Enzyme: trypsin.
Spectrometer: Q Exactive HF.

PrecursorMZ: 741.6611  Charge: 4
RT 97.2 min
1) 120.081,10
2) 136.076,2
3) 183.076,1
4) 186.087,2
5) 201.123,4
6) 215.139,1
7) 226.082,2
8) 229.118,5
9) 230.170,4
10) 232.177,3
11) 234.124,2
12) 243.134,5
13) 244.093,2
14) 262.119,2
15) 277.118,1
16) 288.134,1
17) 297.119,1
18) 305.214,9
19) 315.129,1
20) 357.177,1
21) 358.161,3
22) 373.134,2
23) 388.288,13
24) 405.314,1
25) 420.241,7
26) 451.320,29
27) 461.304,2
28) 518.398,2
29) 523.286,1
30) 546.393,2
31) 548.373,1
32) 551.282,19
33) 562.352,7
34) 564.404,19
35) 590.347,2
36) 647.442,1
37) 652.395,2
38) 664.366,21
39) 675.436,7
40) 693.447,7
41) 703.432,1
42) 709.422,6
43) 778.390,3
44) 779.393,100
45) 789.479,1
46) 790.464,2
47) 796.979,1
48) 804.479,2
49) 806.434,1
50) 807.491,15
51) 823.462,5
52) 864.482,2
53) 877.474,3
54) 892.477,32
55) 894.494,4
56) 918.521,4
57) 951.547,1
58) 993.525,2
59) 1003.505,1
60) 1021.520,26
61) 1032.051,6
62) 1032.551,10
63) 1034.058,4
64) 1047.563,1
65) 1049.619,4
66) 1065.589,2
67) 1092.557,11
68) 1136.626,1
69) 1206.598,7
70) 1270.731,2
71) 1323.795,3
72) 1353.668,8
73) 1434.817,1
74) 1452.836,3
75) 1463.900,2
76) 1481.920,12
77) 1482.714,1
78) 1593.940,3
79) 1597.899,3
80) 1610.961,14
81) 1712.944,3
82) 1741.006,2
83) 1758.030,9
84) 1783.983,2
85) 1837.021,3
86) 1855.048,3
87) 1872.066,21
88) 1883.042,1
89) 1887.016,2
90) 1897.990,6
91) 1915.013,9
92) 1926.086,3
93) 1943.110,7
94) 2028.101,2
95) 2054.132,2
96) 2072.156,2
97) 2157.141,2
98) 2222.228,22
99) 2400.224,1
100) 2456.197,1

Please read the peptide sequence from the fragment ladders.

The precursor m/z of 741.6611 at charge 4+ translates to a neutral mass of 2962.615 Da.

The y series goes from the C-terminus, and its starting value is water plus a proton (19.018):
y1 451.320: +432.302 = K(+304.21)
y2 564.404: +113.084 = L/I
y3 693.447: +129.043 = E
y4 807.491: +114.044 = N
y6 1049.619: +242.128 = a gap, perhaps E + L/I
y7 1481.920: +432.301 = K(+304.21)
y8 1610.961: +129.041 = E
y9 1758.030: +147.069 = F
y10 1872.066: +114.036 = N
y11 1943.110: +71.044 = A
y12 2072.156: +129.046 = E
Final y -> MH+: 891.47 = an open gap

b ions in order from the N-terminus, measured from a proton (1.007):
b1 420.241: +419.234 = D with the terminal +304.21
b2 551.282: +131.041 = M
b3 664.366: +113.084 = L/I
b4 779.393: +115.027 = D
b5 892.477: +113.084 = L/I
b6 1021.520: +129.043 = E
b7 1092.557: +71.037 = A
b8 1206.598: +114.041 = N
b9 1353.668: +147.070 = F
b10 1482.714: +129.046 = E
b11 1915.013: +432.299 = K(+304.21)
b12 2028.101: +113.088 = L/I
b13 2157.141: +129.040 = E
b15 2400.224: +243.083 = a gap, perhaps D + Q, or E + N, or G + W
Going from the last b ion to the whole peptide (MH+ minus water): 545.39 = a gap, perhaps K(+304.21) + L/I

Match: [+304.2071]-DMIDLEANFEK[+304.2071]IENELK[+304.2071], calculated mass 2962.614 Da. The steps do not tell L from I, so the letters chosen there are not shown by the ladders.

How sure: 0.99
Peak labels:
120.08 F immonium
186.09 internal-AN
201.12 internal-ID-CO
215.14 internal-LE-CO
226.08 internal-EN-H2O
229.12 internal-ID
234.12 internal-NF-CO
243.13 internal-LE
244.09 internal-EN
262.12 internal-NF
277.12 internal-FE
297.12 internal-EAN-H2O
305.21 cleaved tag
315.13 internal-EAN
357.18 internal-IEN
358.16 internal-DLE
373.13 internal-ENE
420.24 b1
451.32 y1
523.29 a2
546.39 y2-H2O
551.28 b2
562.35 internal-EK[+304.2071]
564.40 y2
664.37 b3
675.44 y3-H2O
693.45 y3
709.42 internal-FEK[+304.2071]
779.39 b4
789.48 y4-H2O
790.46 y4-NH3
796.98 y8-H2O^2+
804.48 internal-EK[+304.2071]IE
807.49 y4
823.46 internal-NFEK[+304.2071]
864.48 a5
892.48 b5
918.52 y5-H2O
993.53 a6
1003.51 b6-H2O
1021.52 b6
1049.62 y6
1092.56 b7
1206.60 b8
1353.67 b9
1463.90 y7-H2O
1481.92 y7
1482.71 b10
1593.94 y8-NH3
1610.96 y8
1741.01 y9-NH3
1758.03 y9
1855.05 y10-NH3
1872.07 y10
1887.02 a11
1897.99 b11-NH3
1915.01 b11
1926.09 y11-NH3
1943.11 y11
2028.10 b12
2054.13 y12-H2O
2072.16 y12
2157.14 b13
2400.22 b15